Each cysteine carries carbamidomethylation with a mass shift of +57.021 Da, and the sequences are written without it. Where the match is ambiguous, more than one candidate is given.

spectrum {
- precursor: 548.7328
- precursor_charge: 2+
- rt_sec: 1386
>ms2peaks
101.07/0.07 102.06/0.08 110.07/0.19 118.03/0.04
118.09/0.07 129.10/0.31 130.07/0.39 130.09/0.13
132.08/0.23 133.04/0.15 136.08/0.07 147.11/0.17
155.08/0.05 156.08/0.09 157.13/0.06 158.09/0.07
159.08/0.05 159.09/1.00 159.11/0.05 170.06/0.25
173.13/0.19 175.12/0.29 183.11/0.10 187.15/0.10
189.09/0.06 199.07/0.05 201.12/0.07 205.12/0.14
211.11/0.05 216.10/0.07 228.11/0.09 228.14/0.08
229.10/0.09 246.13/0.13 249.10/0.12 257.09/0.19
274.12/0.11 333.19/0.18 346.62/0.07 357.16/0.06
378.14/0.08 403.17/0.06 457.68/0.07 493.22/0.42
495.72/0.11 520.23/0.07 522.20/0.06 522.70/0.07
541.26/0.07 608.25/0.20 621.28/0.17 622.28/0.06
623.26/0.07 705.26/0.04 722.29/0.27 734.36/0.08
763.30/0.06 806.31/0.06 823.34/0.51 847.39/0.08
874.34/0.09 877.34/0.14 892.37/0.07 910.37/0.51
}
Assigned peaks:
175.12  y(1)
333.19  y(3)
493.22  y(4)
608.25  y(5)
722.29  y(6)
823.34  y(7)
910.37  y(8)
274.12  b(2)
158.09  y(1)-NH3
705.26  y(6)-NH3
806.31  y(7)-NH3
403.17  y(7)-H2O^2
892.37  y(8)-H2O
357.16  b(3)-H2O
246.13  a(2)
159.08  GT internal
189.09  ST internal
216.10  TN internal
133.04  imm. C(cam)
159.09  imm. W
Sequence: WSTNN[Deamidated]CGTR
Conf.: 99%
Runners-up: none in contention
Modifications: deamidation on N5 | Chemical formula: C43H65N15O17S | Precursor mass error: +9.7 ppm | Explained intensity: 47% | Bonds covered: 7 of 8 | Stretches of unproven order: G7-T8

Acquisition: The sample was prepared from Homo sapiens. Sample details: method: Q Exactive, LC-MS/MS. Proteins were cut into peptides with trypsin. Fragmentation type: HCD.